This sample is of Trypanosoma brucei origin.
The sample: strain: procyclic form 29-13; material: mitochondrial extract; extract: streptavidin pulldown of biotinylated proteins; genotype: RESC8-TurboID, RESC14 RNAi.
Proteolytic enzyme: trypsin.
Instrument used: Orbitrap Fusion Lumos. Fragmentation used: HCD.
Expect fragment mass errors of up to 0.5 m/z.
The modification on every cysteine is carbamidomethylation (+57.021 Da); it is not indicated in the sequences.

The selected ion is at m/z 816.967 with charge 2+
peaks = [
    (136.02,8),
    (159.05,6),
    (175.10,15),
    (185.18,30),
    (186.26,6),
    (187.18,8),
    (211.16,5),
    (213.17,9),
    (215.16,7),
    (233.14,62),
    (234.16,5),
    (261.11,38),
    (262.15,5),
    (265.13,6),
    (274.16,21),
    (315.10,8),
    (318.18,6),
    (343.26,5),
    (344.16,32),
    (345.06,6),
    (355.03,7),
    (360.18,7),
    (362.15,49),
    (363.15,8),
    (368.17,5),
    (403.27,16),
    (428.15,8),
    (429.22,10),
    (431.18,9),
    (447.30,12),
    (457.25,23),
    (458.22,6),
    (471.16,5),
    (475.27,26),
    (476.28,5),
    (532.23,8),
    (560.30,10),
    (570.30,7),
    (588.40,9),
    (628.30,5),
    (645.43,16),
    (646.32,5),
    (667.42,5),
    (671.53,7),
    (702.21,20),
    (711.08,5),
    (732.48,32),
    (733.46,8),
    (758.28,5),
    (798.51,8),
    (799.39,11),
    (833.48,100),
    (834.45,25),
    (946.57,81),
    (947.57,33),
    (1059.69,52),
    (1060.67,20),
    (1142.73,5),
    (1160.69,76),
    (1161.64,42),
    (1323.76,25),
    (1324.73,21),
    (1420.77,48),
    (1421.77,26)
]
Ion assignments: 175.10 = y1 +R, 274.16 = y2 +V, 403.27 = y3 +E, 532.23 = y4 +E, 645.43 = y5 +L, 732.48 = y6 +S, 833.48 = y7 +T, 946.57 = y8 +I, 1059.69 = y9 +L, 1160.69 = y10 +T, 1323.76 = y11 +Y, 1420.77 = y12 +P, 711.08 = y12^2, 213.17 = b2 +LV, 628.30 = y5-NH3, 1142.73 = y10-H2O, 185.18 = a2, 136.02 = imm Y, 646.32 = y5 iso1, 733.46 = y6 iso1, 834.45 = y7 iso1, 947.57 = y8 iso1, 1060.67 = y9 iso1, 1161.64 = y10 iso1, 1324.73 = y11 iso1, 1421.77 = y12 iso1
Candidates, best first:
  LVPYTLITSLEEVR: very high, 99%
Monoisotopic mass: 1631.9134 Da | Explained intensity: 61% | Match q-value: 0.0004 | From protein: DNA ligase, putative (Tb11.02.4580, Q384Z5) | Location: 276-289 | Organism: Trypanosoma brucei